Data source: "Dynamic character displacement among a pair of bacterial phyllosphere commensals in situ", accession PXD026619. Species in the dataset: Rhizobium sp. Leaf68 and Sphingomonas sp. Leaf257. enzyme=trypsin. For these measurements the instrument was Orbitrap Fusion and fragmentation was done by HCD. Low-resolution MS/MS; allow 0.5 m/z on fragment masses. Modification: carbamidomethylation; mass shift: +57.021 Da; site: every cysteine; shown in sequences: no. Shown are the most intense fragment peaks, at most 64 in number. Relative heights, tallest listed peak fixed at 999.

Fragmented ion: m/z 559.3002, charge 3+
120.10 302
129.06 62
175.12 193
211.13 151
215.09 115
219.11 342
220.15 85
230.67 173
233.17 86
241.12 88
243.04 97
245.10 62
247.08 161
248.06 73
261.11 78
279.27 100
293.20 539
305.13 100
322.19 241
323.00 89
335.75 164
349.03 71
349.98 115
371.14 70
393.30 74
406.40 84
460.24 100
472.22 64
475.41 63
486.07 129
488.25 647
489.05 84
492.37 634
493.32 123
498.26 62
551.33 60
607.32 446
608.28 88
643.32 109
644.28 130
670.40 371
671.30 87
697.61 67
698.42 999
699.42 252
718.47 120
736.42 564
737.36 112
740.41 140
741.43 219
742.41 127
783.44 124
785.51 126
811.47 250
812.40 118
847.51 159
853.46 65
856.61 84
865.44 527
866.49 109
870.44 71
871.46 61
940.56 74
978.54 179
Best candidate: ARPYPLLEEDGIFR
Conf.: confident
Mods: none; Chemical formula: C77H118N20O22; Share of listed intensity explained: 65%; Cleavages seen: 9 of 13; Protein: UDP-N-acetylglucosamine--N-acetylmuramyl-(pentapeptide) pyrophosphoryl-undecaprenol N-acetylglucosamine transferase (murG, A0A147IU63); Precursor neutral mass: 1674.879 Da; Order not shown by the fragments: A1-Y4, G11-I12
Peaks accounted for: 120.10 is Imm-F | 175.12 is y1+ | 211.13 is b2-NH3+ | 245.10 is b4++ | 293.20 is b5++ | 305.13 is y2-NH3+ | 322.19 is y2+ | 349.98 is b6++ | 406.40 is b7++ | 460.24 is a4+ | 488.25 is b4+ | 489.05 is b4+ isotope | 492.37 is y4+ | 493.32 is y4+ isotope | 607.32 is y5+ | 608.28 is y5+ isotope | 670.40 is a6+ | 698.42 is b6+ | 699.42 is b6+ isotope | 736.42 is y6+ | 737.36 is y6+ isotope | 811.47 is b7+ | 812.40 is b7+ isotope | 865.44 is y7+ | 866.49 is y7+ isotope | 940.56 is b8+ | 978.54 is y8+